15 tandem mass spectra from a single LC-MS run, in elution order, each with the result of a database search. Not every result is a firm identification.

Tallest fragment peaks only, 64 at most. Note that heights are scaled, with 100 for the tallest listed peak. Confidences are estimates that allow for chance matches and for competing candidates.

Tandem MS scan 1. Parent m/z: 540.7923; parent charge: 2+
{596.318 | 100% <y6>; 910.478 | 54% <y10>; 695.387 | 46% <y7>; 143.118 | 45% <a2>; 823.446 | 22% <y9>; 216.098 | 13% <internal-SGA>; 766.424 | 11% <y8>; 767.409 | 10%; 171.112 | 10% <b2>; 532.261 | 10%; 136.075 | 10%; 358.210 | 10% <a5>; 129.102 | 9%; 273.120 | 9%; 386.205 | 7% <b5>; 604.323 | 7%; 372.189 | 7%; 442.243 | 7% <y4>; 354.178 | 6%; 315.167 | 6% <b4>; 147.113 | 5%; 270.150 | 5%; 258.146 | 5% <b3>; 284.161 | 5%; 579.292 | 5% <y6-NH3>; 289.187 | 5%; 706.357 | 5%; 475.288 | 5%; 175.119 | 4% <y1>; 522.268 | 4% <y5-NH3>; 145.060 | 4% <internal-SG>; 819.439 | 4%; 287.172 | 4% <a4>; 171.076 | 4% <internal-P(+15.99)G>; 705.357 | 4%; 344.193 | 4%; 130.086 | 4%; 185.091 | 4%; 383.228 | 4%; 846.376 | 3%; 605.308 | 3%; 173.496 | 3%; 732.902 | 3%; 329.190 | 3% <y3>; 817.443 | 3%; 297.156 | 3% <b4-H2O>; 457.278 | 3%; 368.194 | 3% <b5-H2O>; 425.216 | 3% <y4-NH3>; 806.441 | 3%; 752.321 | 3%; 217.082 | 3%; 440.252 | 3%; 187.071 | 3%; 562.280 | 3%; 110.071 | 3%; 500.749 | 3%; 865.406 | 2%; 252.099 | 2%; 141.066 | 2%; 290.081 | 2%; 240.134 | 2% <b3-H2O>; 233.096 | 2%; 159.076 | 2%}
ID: GISGAVGPP(+15.99)GPR (0.75) or another sequence or form (0.25)

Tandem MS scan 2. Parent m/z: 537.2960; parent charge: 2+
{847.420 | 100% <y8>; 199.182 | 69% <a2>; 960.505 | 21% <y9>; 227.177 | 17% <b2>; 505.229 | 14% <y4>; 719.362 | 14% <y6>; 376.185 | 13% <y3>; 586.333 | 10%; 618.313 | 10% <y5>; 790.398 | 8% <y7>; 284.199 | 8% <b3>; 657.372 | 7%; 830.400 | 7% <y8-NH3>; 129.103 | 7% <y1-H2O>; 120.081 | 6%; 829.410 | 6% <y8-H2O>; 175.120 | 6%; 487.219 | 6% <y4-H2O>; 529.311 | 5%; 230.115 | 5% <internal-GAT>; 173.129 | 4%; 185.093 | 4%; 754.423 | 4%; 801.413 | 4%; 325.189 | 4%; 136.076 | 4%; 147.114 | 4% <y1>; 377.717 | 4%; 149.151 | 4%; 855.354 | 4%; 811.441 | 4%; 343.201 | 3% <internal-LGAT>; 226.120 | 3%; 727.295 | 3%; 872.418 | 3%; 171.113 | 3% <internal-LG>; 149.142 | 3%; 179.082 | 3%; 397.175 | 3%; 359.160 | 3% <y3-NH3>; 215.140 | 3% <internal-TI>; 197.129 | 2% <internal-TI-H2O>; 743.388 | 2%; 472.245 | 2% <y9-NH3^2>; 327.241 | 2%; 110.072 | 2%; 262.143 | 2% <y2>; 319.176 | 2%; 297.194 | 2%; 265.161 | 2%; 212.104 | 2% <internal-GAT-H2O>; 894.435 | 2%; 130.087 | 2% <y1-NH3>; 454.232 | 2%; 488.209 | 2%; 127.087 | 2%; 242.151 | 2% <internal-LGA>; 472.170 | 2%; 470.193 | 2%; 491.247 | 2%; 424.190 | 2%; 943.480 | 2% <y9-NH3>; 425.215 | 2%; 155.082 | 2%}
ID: ILGATIENS(+27.99)K (0.90)

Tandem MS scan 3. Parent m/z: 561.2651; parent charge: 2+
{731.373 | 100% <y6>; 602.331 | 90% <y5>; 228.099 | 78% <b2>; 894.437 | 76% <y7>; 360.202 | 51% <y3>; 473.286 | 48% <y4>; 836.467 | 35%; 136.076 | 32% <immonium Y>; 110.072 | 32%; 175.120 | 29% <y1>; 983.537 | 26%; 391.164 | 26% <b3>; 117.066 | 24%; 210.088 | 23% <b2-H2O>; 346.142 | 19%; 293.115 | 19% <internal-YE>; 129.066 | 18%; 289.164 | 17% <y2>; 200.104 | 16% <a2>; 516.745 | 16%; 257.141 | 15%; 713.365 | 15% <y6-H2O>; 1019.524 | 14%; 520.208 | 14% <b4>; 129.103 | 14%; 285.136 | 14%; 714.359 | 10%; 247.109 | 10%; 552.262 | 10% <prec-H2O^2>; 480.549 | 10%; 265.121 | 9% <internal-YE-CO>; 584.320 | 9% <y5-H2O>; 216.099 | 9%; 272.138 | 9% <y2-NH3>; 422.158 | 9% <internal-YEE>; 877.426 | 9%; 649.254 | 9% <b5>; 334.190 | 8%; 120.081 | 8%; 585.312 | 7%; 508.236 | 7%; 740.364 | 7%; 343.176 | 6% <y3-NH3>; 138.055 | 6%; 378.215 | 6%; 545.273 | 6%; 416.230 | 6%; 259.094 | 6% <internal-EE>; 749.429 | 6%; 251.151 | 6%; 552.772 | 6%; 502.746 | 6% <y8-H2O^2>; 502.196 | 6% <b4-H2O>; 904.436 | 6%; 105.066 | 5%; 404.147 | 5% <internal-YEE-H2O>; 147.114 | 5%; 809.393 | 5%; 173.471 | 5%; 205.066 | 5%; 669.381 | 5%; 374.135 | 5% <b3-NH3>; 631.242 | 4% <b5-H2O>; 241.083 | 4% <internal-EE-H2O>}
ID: (+27.99)-AQYEEIANR (0.90)

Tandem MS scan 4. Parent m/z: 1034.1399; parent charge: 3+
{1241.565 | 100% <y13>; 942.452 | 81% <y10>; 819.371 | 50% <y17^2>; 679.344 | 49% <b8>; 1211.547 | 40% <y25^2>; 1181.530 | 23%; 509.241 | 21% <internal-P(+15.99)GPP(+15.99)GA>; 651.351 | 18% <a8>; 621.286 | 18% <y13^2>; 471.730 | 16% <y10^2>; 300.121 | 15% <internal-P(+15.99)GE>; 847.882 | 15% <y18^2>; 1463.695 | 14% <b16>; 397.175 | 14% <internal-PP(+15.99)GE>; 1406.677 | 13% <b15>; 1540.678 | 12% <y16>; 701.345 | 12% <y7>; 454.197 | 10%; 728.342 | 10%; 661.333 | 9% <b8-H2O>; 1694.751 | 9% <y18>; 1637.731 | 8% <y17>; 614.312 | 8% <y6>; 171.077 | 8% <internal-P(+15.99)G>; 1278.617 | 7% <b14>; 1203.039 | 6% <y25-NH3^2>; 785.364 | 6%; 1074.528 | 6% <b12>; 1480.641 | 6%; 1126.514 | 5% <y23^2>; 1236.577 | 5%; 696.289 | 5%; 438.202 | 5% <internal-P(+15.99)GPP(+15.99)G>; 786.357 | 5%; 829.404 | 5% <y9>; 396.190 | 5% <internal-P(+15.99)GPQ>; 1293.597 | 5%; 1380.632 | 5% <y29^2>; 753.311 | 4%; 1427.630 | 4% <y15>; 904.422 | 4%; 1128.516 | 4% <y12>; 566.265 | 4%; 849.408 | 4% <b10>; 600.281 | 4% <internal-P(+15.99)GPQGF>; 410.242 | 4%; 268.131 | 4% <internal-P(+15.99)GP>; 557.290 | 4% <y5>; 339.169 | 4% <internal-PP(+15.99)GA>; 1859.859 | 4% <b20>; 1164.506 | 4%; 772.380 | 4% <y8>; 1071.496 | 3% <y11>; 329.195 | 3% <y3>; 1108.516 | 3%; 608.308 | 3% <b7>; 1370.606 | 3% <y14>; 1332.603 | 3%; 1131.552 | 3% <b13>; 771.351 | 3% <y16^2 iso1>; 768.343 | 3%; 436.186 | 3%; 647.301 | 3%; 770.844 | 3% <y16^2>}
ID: GLP(+15.99)GPP(+15.99)GAP(+15.99)GPQGFQGPP(+15.99)GEP(+15.99)GEP(+15.99)GASGPMGPR (0.65) or another sequence or form (0.35)

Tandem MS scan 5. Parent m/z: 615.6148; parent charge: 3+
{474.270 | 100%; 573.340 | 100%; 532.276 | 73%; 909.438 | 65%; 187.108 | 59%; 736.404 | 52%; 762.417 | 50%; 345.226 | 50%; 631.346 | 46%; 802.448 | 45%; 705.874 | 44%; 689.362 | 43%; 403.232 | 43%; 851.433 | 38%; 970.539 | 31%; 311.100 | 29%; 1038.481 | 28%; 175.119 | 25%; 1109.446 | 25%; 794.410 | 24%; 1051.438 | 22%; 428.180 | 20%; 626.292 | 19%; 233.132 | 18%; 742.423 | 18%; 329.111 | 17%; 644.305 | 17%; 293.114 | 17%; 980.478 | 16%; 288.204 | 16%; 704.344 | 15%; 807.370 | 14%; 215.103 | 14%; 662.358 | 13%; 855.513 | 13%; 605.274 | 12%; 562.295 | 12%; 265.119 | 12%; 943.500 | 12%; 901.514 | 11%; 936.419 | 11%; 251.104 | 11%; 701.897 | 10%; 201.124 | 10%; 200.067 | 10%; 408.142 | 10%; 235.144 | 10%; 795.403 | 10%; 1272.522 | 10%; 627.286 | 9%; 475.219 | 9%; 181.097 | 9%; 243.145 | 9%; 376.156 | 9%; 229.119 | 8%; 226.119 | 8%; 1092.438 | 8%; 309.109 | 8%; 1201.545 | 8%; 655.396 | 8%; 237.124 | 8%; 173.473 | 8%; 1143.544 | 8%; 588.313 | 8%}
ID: not identified

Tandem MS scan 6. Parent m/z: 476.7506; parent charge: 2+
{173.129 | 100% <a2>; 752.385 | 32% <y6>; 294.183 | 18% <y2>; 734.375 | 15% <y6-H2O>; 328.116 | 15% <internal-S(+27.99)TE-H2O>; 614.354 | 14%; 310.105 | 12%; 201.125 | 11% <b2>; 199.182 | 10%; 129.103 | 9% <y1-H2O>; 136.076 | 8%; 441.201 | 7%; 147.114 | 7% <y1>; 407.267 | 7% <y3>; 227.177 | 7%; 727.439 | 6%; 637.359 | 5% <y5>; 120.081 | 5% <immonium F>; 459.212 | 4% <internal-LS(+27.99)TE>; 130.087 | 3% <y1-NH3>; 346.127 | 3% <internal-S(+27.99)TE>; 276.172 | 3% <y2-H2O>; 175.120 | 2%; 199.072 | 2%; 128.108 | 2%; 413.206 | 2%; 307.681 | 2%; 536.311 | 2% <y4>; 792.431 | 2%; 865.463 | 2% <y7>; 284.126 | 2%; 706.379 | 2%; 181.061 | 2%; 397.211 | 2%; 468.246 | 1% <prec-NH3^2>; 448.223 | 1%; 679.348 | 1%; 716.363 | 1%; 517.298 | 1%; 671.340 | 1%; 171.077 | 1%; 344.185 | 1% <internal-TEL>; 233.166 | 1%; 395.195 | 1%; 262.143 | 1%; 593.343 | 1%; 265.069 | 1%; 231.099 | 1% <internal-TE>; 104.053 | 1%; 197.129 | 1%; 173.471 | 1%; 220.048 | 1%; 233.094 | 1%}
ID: SLS(+27.99)TELFK (0.45) or SLS(+27.99)TEIFK (0.45)
Leucine and isoleucine cannot be told apart here.

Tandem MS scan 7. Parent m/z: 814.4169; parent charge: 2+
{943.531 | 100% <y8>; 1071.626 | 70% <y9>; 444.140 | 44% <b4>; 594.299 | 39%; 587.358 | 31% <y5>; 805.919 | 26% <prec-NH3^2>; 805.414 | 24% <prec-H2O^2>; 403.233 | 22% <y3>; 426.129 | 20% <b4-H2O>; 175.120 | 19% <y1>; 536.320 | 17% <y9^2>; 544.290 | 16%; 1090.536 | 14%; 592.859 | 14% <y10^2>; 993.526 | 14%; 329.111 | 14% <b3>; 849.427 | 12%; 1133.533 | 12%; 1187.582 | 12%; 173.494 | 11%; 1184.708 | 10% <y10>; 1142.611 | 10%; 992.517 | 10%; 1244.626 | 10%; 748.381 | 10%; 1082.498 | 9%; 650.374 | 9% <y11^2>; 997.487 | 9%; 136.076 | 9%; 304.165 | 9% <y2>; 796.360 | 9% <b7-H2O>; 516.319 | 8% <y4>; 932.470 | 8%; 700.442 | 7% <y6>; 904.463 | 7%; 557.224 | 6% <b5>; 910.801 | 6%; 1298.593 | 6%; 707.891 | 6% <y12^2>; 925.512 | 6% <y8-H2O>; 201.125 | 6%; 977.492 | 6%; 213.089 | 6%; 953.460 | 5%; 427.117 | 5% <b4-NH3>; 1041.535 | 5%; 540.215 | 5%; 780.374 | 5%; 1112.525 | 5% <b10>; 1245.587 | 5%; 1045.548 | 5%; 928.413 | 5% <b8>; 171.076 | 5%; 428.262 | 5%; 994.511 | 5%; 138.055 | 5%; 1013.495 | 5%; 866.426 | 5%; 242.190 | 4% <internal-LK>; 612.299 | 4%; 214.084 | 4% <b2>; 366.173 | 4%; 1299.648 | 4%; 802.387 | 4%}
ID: (+27.99)-ANDDLKENIAIVER (0.80) or another sequence or form (0.20)

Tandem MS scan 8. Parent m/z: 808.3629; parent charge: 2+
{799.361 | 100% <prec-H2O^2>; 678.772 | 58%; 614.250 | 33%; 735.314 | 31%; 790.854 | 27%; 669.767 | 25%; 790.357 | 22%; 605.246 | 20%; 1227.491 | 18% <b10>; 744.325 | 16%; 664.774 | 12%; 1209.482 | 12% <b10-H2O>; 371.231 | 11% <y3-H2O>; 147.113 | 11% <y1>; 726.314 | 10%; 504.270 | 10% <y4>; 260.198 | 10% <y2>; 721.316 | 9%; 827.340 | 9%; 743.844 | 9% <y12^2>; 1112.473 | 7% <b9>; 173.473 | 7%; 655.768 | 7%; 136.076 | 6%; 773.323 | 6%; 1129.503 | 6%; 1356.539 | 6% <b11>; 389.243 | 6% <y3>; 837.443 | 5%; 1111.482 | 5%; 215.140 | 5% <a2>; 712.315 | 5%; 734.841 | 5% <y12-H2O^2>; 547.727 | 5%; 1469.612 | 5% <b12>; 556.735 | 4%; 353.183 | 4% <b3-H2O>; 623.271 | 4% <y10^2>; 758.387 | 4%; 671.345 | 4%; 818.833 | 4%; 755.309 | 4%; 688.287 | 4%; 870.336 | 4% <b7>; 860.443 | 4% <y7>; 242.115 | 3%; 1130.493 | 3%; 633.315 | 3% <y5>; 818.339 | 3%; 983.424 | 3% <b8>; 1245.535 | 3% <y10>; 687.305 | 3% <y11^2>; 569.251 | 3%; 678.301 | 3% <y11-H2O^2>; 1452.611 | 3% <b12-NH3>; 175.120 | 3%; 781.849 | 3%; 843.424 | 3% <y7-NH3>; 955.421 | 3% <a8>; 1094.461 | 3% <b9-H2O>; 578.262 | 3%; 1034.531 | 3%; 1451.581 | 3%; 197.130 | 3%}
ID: ELQAFENIEDEIK + a calcium ion in place of two protons (+37.947 Da) (site open) (0.90)

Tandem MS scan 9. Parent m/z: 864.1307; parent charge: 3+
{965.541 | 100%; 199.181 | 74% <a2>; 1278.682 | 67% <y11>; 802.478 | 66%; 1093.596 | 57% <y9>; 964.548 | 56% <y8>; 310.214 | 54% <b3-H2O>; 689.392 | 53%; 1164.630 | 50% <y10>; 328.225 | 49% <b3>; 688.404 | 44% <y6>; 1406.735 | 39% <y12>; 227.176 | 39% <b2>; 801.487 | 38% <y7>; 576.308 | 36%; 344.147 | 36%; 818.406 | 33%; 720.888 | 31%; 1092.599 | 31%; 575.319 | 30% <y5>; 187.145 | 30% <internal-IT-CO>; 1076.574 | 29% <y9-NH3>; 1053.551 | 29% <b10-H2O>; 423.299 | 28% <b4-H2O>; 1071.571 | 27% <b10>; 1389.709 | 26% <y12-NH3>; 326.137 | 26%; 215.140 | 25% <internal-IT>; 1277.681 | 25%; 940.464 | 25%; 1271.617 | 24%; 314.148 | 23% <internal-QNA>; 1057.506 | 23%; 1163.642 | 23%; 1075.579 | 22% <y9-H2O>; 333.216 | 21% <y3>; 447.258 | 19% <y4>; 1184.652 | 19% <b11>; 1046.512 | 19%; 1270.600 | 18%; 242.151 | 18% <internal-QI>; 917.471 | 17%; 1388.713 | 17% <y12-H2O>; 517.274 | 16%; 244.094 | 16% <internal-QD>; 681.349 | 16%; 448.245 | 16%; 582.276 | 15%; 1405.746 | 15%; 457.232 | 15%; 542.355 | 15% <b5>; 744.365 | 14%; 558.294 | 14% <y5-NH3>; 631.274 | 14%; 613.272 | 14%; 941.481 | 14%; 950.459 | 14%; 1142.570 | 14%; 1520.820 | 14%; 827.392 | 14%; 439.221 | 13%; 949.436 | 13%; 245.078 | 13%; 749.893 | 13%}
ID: IITITGTQDQIQNAQ(+0.98)YLLQNSVK (0.35) or IITITGTQDQIQN(+0.98)AQYLLQNSVK (0.30) or IITITGTQDQIQNAQYLLQN(+0.98)SVK (0.10) or IITITGTQDQIQNAQYLLQ(+0.98)NSVK (0.10) or another sequence or form (0.15)
Positional isomers that this scan does not fully resolve.

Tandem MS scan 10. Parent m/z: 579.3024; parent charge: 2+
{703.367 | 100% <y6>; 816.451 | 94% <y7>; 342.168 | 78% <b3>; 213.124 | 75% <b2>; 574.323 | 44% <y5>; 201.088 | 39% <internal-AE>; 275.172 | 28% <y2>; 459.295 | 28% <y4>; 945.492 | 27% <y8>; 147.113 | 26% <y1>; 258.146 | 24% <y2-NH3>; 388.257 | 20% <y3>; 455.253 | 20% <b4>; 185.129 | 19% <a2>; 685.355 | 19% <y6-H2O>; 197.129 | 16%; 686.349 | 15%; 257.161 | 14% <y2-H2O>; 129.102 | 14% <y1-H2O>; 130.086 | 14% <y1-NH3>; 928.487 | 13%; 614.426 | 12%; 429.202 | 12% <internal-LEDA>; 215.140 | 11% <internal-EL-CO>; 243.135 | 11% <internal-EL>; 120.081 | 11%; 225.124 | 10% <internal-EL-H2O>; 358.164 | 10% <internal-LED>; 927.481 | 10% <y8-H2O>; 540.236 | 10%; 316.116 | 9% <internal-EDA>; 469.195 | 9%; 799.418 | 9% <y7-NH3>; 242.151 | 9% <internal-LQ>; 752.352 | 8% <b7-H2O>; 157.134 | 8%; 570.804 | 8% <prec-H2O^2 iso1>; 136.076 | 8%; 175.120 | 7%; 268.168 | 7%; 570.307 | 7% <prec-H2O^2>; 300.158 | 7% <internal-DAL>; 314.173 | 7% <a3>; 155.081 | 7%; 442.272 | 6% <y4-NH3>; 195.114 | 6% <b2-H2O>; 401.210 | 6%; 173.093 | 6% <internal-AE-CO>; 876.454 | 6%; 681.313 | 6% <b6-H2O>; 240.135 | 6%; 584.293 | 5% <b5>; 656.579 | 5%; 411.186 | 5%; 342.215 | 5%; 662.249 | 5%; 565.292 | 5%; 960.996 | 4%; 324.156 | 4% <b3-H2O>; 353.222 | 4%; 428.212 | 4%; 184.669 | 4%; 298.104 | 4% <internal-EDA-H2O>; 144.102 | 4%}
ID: (+27.99)-LAELEDALQK (0.90)

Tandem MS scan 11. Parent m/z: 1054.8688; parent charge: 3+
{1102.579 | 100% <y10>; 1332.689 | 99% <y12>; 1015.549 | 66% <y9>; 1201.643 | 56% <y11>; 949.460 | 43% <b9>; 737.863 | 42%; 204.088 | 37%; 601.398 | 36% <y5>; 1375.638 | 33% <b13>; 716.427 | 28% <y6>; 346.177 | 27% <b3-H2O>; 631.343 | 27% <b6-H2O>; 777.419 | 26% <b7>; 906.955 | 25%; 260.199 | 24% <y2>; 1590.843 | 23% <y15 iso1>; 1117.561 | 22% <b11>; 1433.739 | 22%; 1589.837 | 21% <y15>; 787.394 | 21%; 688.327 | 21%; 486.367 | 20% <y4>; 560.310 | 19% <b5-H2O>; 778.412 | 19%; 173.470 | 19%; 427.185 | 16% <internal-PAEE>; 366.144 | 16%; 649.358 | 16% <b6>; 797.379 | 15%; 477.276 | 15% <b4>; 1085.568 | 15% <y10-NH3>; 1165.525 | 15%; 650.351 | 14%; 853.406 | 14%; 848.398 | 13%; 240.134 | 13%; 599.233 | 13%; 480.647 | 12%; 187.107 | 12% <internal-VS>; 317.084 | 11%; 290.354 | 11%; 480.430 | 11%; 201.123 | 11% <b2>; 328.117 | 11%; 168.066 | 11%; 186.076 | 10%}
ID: VTYLTAQGDPAEEVVGTVMVSGNQN(+0.98)DLLLK (0.95)

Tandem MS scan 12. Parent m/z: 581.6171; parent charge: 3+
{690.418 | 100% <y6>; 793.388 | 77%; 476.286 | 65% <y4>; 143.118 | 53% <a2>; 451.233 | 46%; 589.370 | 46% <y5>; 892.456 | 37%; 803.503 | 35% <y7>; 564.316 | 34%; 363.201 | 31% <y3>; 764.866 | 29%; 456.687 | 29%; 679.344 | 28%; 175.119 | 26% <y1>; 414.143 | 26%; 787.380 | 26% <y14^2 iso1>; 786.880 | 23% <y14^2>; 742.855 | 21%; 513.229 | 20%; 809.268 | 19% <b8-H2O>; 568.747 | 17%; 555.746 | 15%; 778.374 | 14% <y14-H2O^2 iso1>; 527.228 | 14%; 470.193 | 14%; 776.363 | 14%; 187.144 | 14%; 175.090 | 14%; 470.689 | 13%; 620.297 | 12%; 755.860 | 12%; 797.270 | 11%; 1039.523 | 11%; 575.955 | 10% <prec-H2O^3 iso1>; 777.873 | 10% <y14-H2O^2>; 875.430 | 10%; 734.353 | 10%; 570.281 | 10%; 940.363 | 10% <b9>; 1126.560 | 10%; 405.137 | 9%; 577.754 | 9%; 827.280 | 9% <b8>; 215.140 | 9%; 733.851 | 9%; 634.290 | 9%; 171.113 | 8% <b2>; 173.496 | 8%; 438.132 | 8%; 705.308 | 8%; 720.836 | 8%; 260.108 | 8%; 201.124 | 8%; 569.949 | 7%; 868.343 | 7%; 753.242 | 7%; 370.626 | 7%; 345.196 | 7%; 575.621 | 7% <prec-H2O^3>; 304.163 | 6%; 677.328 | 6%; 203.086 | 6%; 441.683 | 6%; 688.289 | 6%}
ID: GLGTDEESILTLLTSR with a calcium ion in place of two protons (+37.947 Da) (unlocalised) (0.90)

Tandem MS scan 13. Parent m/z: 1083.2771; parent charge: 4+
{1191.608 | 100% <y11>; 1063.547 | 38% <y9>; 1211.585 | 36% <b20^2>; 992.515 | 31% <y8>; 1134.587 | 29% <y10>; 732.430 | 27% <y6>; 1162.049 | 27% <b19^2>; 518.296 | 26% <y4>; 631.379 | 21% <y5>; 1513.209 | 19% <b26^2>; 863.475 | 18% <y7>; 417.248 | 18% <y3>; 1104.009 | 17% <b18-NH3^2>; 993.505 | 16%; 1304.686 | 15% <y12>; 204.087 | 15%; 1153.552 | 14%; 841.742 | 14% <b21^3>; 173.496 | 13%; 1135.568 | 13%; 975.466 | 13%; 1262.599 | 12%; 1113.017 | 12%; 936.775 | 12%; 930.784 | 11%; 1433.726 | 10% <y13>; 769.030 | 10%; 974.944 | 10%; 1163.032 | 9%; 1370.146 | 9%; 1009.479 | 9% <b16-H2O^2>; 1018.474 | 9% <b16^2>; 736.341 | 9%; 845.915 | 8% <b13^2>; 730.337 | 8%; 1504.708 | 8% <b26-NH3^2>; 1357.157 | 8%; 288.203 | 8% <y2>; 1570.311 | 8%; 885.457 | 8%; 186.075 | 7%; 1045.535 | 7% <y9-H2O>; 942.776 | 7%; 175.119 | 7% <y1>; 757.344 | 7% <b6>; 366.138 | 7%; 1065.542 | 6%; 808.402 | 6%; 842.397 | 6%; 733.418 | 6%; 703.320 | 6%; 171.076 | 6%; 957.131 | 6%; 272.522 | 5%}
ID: NREELDKYWSQQIEESTSVVTSQSAEIGAAEMTLTELR isolated at M+1 (0.98)

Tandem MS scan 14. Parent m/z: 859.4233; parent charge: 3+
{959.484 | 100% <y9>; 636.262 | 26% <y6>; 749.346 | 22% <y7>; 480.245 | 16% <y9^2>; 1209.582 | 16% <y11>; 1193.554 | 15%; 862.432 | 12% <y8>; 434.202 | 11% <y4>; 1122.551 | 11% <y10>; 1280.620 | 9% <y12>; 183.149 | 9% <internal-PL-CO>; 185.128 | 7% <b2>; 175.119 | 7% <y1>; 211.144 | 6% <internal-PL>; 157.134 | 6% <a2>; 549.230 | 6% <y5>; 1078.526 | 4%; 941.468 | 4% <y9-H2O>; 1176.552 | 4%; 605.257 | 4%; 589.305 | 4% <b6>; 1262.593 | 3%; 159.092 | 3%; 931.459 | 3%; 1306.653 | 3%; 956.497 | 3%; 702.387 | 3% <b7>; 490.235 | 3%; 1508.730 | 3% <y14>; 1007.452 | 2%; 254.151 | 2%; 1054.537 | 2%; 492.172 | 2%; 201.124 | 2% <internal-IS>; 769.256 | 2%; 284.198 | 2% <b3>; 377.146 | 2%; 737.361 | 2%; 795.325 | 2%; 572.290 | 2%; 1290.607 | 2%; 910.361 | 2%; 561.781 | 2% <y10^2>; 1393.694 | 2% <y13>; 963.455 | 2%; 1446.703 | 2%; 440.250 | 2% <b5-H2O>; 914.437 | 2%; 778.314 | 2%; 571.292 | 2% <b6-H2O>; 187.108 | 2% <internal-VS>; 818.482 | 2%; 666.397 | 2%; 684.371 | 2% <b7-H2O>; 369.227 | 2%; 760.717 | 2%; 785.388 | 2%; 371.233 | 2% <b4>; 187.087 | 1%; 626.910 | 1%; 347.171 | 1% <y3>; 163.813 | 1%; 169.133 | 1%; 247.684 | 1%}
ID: ALVSSMLDTFDIASYPLISDSGDR isolated at M+3 (0.99)

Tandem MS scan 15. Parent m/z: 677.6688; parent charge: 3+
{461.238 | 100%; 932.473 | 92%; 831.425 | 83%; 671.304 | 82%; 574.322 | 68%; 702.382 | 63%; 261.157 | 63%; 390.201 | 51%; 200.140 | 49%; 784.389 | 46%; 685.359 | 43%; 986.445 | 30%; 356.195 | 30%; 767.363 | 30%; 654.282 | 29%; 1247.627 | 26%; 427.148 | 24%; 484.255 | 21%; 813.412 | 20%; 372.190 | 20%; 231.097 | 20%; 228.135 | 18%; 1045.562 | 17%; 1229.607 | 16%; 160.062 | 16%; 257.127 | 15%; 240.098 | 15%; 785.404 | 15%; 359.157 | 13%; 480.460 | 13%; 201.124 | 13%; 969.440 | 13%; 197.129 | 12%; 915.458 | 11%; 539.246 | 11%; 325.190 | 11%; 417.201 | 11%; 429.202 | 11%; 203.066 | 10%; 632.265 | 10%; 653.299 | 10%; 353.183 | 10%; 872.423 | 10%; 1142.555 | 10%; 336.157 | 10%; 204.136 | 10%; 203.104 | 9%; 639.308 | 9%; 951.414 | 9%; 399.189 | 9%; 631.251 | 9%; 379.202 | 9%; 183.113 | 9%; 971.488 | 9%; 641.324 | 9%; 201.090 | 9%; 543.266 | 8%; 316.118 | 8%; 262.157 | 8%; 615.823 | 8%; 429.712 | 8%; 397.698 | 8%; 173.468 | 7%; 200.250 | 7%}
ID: unassigned

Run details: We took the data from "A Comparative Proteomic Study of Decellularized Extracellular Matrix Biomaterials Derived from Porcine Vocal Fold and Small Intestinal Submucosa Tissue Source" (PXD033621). The sample under study is from Sus scrofa. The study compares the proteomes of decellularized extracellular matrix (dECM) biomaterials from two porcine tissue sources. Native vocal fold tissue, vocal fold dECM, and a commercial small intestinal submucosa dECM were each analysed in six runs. The sample: material: vocal fold; treatment: decellularized. Digestion enzyme: trypsin. Spectra were acquired on Orbitrap Fusion.